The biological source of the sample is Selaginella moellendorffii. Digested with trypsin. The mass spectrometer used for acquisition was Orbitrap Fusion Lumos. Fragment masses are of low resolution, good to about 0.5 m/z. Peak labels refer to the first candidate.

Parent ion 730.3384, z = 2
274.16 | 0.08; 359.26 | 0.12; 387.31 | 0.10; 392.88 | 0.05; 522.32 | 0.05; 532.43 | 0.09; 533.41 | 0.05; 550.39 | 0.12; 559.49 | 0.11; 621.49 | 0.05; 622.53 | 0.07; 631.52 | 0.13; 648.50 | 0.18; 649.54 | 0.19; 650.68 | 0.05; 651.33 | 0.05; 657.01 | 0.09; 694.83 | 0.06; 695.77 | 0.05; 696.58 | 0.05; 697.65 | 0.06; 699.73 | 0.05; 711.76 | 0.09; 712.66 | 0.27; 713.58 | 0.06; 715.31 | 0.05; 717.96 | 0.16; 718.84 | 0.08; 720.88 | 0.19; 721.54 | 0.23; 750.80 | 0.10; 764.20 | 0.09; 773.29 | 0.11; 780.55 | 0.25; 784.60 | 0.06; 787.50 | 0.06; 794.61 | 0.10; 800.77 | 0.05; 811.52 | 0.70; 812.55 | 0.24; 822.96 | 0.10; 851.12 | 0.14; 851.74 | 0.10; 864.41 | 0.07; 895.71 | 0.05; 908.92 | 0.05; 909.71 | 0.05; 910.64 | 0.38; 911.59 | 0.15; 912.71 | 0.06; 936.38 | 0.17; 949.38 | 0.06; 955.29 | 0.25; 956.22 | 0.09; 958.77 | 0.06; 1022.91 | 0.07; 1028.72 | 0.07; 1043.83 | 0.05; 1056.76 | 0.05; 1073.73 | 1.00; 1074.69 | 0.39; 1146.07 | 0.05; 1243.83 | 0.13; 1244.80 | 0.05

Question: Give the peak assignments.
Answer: 648.50 = y(6), 811.52 = y(7) +Y, 910.64 = y(8) +V, 1073.73 = y(9) +Y, 1243.83 = y(11) +GI, 622.53 = y(11)++, 274.16 = b(3) +SEG, 387.31 = b(4) +I, 550.39 = b(5) +Y, 649.54 = b(6) +V, 1028.72 = b(9) +YDT, 532.43 = b(5)-H2O, 631.52 = b(6)-H2O, 621.49 = a(6), 784.60 = a(7), 794.61 = b(7)-H2O or y(7)-NH3, 721.54 = precursor-H2O++, 650.68 = b(6) isotope, 911.59 = y(8) isotope, 1074.69 = y(9) isotope, 1244.80 = y(11) isotope

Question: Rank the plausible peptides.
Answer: SEGIYVYDTNGNK (almost certain, 99%)

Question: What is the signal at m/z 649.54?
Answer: The identity of the m/z 649.54 peak is b(6): the first 6 residues (SEGIYV), charge 1+.

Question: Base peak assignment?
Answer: m/z 1073.73 is identified as y(9), representing the last 9 residues (YVYDTNGNK), charge 1+.

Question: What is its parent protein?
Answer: Aminotransferase (SELMODRAFT_270846, D8RGS2), residues 38 to 50 (shared; other genes: 1).

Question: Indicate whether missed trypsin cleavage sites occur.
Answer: Zero missed sites.